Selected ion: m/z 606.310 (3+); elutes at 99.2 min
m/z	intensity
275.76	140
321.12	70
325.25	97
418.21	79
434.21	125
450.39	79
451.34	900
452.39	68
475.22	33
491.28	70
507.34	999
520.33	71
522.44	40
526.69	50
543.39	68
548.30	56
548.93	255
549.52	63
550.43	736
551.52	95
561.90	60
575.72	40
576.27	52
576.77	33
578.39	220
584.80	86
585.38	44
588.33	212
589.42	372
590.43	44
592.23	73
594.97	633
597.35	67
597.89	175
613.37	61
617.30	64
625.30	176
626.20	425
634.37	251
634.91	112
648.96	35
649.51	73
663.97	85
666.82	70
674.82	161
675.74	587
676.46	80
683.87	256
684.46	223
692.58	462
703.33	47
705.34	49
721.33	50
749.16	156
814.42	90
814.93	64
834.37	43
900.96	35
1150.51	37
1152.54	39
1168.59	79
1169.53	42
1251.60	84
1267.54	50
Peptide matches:
#1 (ac)-M(ox)MLGTEGGEGFVVK(tmtpro): 85%
#2 (ac)-MM(ox)LGTEGGEGFVVK(tmtpro): 10%
Same sequence; the site is what is uncertain.
Mods: acetylation on the N-terminus, oxidation on M1 and a TMTpro tag on K14; Calculated monoisotopic mass: 1815.9071 Da; Matched intensity: 46%; Cleavages seen: 11 of 13; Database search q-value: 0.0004; Source protein: Heterogeneous nuclear ribonucleoprotein H (HNRNPH1, P31943); Residues: 1-14; Observed mass: 1815.908 Da; Residues whose order the peaks leave open: E9-F11
Ions assigned for the first candidate:
275.76	140	y2++
321.12	70	b2
325.25	97	y3++
418.21	79	b8++
434.21	125	b3
450.39	79	?
451.34	900	y1
452.39	68	y1 M+1
475.22	33	?
491.28	70	b4
507.34	999	?
520.33	71	y7++
522.44	40	?
526.69	50	?
543.39	68	?
548.30	56	?
548.93	255	y8++
549.52	63	?
550.43	736	y2
551.52	95	y2 M+1
561.90	60	?
575.72	40	?
576.27	52	?
576.77	33	?
578.39	220	?
584.80	86	b11++
585.38	44	?
588.33	212	?
589.42	372	?
590.43	44	?
592.23	73	b5
594.97	633	?
597.35	67	?
597.89	175	?
613.37	61	y9++
617.30	64	?
625.30	176	b12-H2O++
626.20	425	?
634.37	251	b12++
634.91	112	?
648.96	35	?
649.51	73	y3
663.97	85	y10++
666.82	70	?
674.82	161	b13-H2O++
675.74	587	?
676.46	80	?
683.87	256	?
684.46	223	?
692.58	462	y11++
703.33	47	b6-H2O
705.34	49	?
721.33	50	b6
749.16	156	y12++
814.42	90	y13++
814.93	64	?
834.37	43	?
900.96	35	?
1150.51	37	b11-H2O
1152.54	39	?
1168.59	79	b11
1169.53	42	b11 M+1
1251.60	84	?
1267.54	50	b12

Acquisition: Organism: Homo sapiens. Conditions of this sample: material: cultured cells; extract: OOPS interface (RNA-bound proteins); mixed conditions: mesothelioma patient-derived cell lines 7T, 8T, 13T and healthy primary control cells. The proteins underwent trypsin digestion. Instrument used: Orbitrap Fusion Lumos. Fragmentation used: CID. Fragments were measured at unit resolution, so match them within 0.5 m/z.